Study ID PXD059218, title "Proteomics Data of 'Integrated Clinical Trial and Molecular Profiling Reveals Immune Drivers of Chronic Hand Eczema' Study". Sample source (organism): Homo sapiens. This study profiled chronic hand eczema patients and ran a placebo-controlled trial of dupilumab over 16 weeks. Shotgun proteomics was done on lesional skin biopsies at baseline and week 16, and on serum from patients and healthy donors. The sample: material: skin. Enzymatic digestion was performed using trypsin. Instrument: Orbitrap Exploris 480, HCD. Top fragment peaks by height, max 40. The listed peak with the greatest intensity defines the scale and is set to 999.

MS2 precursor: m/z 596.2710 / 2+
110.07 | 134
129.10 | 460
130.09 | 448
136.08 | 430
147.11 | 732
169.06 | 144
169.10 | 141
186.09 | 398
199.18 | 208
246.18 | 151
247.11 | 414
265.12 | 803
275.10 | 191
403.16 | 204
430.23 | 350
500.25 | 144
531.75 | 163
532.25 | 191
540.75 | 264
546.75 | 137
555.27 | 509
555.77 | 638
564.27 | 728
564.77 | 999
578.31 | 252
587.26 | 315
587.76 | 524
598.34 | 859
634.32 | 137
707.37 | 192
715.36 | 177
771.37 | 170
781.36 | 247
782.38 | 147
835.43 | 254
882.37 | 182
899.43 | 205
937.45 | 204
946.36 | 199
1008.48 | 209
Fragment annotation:
p-CH4SO²⁺ iso1: 564.77
a2: 265.12
y1: 147.11
p-CH4SO²⁺: 564.27
y1-H2O: 129.10
y1-NH3: 130.09
immonium Y: 136.08
p-H2O²⁺: 587.26
y7-CH4SO: 835.43
y7: 899.43
b3-H2O: 403.16
b7: 946.36
y6-CH4SO: 707.37
y8²⁺ iso1: 532.25
b2-H2O: 275.10
y6: 771.37
y8²⁺: 531.75
y2: 246.18
Putative peptide: EYQELM[Oxidation]NVK with a sodium ion in place of a proton (+21.982 Da) (unlocalised) (prob. 0.90)
Measured neutral mass: 1190.527 Da